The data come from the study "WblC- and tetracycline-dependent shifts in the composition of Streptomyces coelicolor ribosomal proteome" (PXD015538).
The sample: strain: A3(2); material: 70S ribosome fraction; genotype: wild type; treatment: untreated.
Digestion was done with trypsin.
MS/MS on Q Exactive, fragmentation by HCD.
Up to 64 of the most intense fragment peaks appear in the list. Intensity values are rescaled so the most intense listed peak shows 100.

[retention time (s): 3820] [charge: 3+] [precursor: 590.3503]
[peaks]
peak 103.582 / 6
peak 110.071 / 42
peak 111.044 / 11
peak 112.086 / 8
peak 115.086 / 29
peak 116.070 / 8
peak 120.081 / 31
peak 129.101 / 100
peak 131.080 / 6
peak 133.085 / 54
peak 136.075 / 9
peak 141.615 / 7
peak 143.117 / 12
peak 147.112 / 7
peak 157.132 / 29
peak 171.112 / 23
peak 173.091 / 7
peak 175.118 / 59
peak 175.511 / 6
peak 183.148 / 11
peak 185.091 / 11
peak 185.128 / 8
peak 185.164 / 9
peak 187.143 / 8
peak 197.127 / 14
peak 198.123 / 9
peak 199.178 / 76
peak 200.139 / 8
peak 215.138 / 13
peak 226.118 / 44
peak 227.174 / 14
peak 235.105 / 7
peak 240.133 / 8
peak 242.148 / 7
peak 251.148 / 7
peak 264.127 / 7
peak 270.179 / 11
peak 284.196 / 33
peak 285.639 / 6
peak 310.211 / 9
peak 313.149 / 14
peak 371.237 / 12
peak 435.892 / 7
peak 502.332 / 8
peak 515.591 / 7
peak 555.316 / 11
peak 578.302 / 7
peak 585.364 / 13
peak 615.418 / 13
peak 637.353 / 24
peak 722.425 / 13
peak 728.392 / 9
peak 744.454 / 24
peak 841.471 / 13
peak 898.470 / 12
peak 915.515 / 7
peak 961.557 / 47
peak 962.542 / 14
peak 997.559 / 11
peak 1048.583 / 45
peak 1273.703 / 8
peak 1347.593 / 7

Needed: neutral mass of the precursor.
1768.029 Da [(m/z − 1.00728) × 3].

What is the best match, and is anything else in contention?
* LIGLVPQSPAAHLTPVR (prob. 99%)

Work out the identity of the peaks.
110.071 imm H
112.086 imm R-NH3
175.118 y1
199.178 a2
227.174 b2
240.133 internal PAA
270.179 internal GLV
284.196 b3
310.211 internal LVP
313.149 internal PQS
371.237 y3
585.364 y5
637.353 y12++
722.425 y6
961.557 y9
1048.583 y10
1273.703 y12